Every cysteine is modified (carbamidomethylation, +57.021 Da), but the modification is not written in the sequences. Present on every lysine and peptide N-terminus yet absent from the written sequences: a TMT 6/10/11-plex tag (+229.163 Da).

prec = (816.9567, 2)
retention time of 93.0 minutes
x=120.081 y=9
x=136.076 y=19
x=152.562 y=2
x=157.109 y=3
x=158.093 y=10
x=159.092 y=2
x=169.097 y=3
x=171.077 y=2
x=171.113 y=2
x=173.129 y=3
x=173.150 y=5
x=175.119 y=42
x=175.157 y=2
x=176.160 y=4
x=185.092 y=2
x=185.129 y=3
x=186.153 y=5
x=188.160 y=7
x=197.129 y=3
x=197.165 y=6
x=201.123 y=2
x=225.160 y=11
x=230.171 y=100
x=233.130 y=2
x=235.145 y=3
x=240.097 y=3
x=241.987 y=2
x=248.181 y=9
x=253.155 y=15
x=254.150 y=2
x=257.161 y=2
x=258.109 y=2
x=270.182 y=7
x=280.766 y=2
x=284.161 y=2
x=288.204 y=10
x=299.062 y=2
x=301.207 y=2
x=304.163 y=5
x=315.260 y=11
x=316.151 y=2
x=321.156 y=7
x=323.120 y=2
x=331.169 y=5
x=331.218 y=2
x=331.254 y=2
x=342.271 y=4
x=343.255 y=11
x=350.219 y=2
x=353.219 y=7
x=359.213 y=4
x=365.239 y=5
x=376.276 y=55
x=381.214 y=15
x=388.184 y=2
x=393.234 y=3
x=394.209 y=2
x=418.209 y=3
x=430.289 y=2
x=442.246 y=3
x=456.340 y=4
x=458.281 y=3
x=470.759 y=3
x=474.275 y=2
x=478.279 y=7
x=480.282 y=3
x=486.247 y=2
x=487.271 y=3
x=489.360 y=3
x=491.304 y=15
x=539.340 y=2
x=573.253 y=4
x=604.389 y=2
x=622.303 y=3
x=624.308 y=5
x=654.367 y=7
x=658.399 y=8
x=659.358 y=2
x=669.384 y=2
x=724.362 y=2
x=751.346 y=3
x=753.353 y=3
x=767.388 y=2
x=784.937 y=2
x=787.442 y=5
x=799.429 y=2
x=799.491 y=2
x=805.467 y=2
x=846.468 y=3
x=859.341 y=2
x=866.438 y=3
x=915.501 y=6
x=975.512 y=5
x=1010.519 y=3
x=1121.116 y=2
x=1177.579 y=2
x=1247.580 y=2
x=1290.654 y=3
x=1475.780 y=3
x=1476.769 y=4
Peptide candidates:
#1 ILSDEQLLSTER (99%)
PTMs: only the fixed ones
Elemental formula: C67[13C]4H122N17[15N]O25
Calculated mass: 1631.8933 Da
Mass error: +3.4 ppm
Matched intensity: 36%
Cleavages seen: 7 of 11
Protein: Protein shisa-6 (Shisa6, Q3UH99)
Precursor neutral mass: 1631.899 Da
Fragment ions:
  157.109 y1-H2O
  158.093 y1-NH3
  175.119 y1
  230.171 cleaved tag
  304.163 y2
  315.260 a1
  343.255 b1
  388.184 y3-NH3
  456.340 b2
  658.399 b4
  787.442 b5
  846.468 y7
  915.501 b6
  975.512 y8
  1177.579 y10
  1290.654 y11

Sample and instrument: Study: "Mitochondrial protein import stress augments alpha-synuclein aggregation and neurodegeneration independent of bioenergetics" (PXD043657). Origin (species): Mus musculus. Conditions of this sample: material: spinal cord, Triton X-100 insoluble fraction; extract: 0.5% Triton X-100 insoluble fraction. The proteins were cleaved with trypsin. Instrument = Orbitrap Fusion Lumos.